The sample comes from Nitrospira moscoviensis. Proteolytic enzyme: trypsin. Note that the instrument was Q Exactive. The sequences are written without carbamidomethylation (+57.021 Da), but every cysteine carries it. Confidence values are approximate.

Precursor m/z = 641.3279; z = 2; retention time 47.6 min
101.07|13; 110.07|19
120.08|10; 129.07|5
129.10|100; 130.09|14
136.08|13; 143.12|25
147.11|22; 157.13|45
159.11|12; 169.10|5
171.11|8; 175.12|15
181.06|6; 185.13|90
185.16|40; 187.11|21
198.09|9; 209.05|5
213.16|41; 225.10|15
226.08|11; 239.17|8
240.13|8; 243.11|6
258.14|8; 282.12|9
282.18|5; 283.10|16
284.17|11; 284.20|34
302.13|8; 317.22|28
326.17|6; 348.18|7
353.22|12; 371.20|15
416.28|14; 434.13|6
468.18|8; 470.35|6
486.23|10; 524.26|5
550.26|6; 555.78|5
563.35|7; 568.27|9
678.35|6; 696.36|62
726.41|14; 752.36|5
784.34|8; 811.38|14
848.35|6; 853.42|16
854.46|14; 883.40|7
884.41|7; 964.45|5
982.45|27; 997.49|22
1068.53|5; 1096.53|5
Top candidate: QNGQGAYFVGLK [secure]
Molecular formula: C58H88N16O17; Precursor error: -7.9 ppm; Bonds covered: 7 of 11; Source protein: PilZ domain-containing protein (NITMOv2_3417, A0A0K2GG24); Taxon: Nitrospira moscoviensis
Peaks accounted for: y1-H2O (129.10); y3 (317.22); y1 (147.11); b3-NH3 (283.10); b2-H2O (225.10); y8 (854.46); y1-NH3 (130.09); y4 (416.28); y6 (726.41); a1 (101.07); Imm-Y (136.08); b2-NH3 (226.08); Imm-F (120.08); b3-H2O (282.12); b5-NH3 (468.18); y5 (563.35); b8-H2O (848.35); b2 (243.11)
Further peaks fit a co-eluting peptide: VLALVSEGYSNK, 2+, precursor 640.34. Ions: b2 (213.16); b3 (284.20); y3 (348.18); y5 (568.27); y7 (784.34)